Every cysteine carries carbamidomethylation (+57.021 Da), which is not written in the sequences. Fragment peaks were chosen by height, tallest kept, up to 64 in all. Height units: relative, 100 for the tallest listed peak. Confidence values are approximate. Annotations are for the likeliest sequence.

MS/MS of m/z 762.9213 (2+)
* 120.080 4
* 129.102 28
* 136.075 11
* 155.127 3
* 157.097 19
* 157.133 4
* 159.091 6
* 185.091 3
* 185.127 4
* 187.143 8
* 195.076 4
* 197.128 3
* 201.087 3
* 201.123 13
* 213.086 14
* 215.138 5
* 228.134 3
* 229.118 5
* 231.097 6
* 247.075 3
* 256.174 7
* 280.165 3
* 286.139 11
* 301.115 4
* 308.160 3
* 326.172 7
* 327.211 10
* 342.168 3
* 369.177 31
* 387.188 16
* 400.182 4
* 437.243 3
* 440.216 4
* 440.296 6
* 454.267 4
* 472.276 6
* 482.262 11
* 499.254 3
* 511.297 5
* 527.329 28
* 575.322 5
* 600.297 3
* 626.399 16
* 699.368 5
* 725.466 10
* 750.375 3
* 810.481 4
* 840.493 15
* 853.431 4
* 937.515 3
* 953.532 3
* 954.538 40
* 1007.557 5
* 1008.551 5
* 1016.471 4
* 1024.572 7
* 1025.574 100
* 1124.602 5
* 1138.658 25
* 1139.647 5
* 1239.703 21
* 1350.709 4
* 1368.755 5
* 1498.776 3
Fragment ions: 155.127 -> y1 | 256.174 -> y2 | 327.211 -> y3 | 440.296 -> y4 | 527.329 -> y5 | 626.399 -> y6 | 725.466 -> y7 | 840.493 -> y8 | 954.538 -> y9 | 1025.574 -> y10 | 1138.658 -> y11 | 1239.703 -> y12 | 1368.755 -> y13 | 157.097 -> b2 | 286.139 -> b3 | 387.188 -> b4 | 937.515 -> y9-NH3 | 1007.557 -> y10-H2O | 1008.551 -> y10-NH3 | 369.177 -> b4-H2O | 482.262 -> b5-H2O | 129.102 -> a2 | 157.133 -> internal-IA-CO | 185.127 -> internal-IA | 187.143 -> internal-TI-CO | 197.128 -> internal-TI-H2O | 201.123 -> internal-SL | 213.086 -> internal-ET-H2O | 215.138 -> internal-TI | 229.118 -> internal-VE | 231.097 -> internal-ET | 301.115 -> internal-AND | 400.182 -> internal-ANDV
Interpretation: GVETIANDVVSLATK[+8.0142], probability 99%
Theoretical neutral mass: 1523.8286 Da
Precursor error: -0.4 ppm
Matched intensity: 78%
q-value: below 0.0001
Protein: Dihydrolipoyllysine-residue acetyltransferase component of pyruvate dehydrogenase complex, mitochondrial (DLAT, P10515)
Organism: Homo sapiens
Observed mass: 1523.828 Da
Order not shown by the fragments: G1-V2

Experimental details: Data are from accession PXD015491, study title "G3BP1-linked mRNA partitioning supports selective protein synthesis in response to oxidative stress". In terms of species, the sample is from Homo sapiens. Conditions of this sample: strain: PC-3; material: cells; extract: streptavidin pull-down of APEX-biotinylated proteins; silac mix: light empty-vector APEX control and heavy APEX-G3BP1. The sample was digested using trypsin. Spectra were recorded on Orbitrap Fusion Lumos using HCD fragmentation.